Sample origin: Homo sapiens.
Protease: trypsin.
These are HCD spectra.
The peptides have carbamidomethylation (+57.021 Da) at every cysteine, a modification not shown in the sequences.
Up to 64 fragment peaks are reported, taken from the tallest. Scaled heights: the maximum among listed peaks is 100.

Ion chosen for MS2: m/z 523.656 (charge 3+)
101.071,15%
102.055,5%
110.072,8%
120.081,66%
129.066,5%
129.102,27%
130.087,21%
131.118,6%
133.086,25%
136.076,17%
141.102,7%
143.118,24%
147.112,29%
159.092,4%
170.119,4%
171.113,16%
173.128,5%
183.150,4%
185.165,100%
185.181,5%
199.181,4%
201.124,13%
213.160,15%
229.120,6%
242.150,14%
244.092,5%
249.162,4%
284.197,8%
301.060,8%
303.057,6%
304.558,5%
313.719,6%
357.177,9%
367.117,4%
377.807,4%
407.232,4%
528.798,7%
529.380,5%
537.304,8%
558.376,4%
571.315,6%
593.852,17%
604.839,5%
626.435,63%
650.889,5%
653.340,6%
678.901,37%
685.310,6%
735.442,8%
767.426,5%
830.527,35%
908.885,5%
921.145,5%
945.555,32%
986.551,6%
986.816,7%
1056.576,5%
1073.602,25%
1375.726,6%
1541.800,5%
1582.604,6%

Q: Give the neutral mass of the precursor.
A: The m/z less the proton mass (1.00728), all multiplied by 3, is 1567.946 Da.

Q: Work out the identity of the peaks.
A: y1+ +K (147.112), y4+ +IRI (529.380), y5+ +P (626.435), y5++ (313.719), y7+ +GF (830.527), y8+ +D (945.555), y9+ +Q (1073.602), y9++ (537.304), y10++ +L (593.852), y12++ +GI (678.901), y13++ +I (735.442), b2+ +VI (213.160), y1-H2O+ (129.102), y1-NH3+ (130.087), y9-NH3+ (1056.576), y9-NH3++ (528.798), a2+ (185.165), internal-IG-CO (143.118), internal-IG (171.113), internal-LQ (242.150), internal-QD (244.092), internal-IGI (284.197), internal-LQD (357.177), imm. Q (101.071), imm. F (120.081)

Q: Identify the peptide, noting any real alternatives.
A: VIGILQDGFPIRIK
Assignment confidence: 0.99
Also possible: none

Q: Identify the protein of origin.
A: Alpha-tocopherol transfer protein-like (TTPAL, Q9BTX7), residues 208 to 221.

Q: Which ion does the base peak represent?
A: m/z 185.165 is due to a2+, that is, the first 2 residues (VI), charge 1+, minus CO.

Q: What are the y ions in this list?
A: y1, y4, y5, y7, y8, y9, y10, y12 and y13.